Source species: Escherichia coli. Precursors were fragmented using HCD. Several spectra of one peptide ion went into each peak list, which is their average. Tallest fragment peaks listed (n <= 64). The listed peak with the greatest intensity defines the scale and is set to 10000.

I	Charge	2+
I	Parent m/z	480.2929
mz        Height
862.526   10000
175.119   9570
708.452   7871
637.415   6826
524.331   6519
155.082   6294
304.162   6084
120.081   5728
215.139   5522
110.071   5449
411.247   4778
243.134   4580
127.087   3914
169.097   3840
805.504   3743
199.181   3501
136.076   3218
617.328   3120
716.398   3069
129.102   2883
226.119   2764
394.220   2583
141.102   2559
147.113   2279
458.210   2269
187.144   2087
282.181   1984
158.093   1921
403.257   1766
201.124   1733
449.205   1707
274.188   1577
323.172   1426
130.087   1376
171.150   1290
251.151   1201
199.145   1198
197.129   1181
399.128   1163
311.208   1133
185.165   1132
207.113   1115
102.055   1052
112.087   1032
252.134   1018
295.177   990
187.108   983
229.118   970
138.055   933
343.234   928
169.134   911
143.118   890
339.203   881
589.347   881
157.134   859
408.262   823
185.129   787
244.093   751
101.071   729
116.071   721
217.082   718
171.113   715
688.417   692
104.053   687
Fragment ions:
  175.12 y1
  274.19 y2
  411.25 y3
  524.33 y4
  637.42 y5
  708.45 y6
  805.50 y7
  403.26 y7^2+
  862.53 y8
  155.08 b2
  252.13 b3
  323.17 b4
  158.09 y1-NH3
  394.22 y3-NH3
  127.09 a2
  295.18 a4
  141.10 internal-PA-CO
  157.13 internal-AL-CO
  169.10 internal-PA
  185.13 internal-AL
  226.12 internal-GPA
  251.15 internal-IH
  282.18 internal-PAL
  339.20 internal-GPAL
  110.07 imm H
  112.09 imm R-NH3
Matches:
  PGPALIHVR: confident, 99%
PTMs: none
Explained intensity: 57%
Bond coverage: 8 of 8
From protein: Acetolactate synthase isozyme 1 large subunit (ilvB, P08142)
Residues: 531-539
Organism: Escherichia coli
Stretches of unproven order: none